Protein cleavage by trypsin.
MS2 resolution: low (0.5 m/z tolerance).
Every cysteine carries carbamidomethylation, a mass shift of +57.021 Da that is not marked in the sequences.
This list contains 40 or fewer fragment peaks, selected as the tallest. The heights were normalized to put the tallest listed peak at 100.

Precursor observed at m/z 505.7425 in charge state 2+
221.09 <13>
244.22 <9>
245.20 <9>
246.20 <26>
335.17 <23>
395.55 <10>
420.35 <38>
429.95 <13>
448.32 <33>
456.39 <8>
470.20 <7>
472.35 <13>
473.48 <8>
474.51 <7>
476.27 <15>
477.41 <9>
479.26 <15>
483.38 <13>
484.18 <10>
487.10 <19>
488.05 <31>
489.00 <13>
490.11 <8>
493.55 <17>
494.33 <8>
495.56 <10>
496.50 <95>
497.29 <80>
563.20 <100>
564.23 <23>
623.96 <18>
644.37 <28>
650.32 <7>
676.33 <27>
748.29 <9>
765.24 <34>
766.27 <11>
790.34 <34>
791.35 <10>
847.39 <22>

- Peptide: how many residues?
  The peptide is 9 residues long.

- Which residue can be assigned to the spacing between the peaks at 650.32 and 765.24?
  The gap comes to 114.92. The residue that fits is aspartate (D), residue mass 115.03.

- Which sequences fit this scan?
  YGNISDDVK
Probability correct: 0.99

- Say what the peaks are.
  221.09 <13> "b2"
244.22 <9> "?"
245.20 <9> "?"
246.20 <26> "y2"
335.17 <23> "b3"
395.55 <10> "?"
420.35 <38> "?"
429.95 <13> "?"
448.32 <33> "b4"
456.39 <8> "?"
470.20 <7> "?"
472.35 <13> "?"
473.48 <8> "?"
474.51 <7> "?"
476.27 <15> "y4"
477.41 <9> "?"
479.26 <15> "?"
483.38 <13> "?"
484.18 <10> "?"
487.10 <19> "?"
488.05 <31> "?"
489.00 <13> "?"
490.11 <8> "?"
493.55 <17> "?"
494.33 <8> "?"
495.56 <10> "?"
496.50 <95> "parent-H2O^2"
497.29 <80> "?"
563.20 <100> "y5"
564.23 <23> "y5+i"
623.96 <18> "?"
644.37 <28> "?"
650.32 <7> "b6"
676.33 <27> "y6"
748.29 <9> "b7-NH3"
765.24 <34> "b7"
766.27 <11> "b7+i"
790.34 <34> "y7"
791.35 <10> "y7+i"
847.39 <22> "y8"

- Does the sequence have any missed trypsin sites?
  No.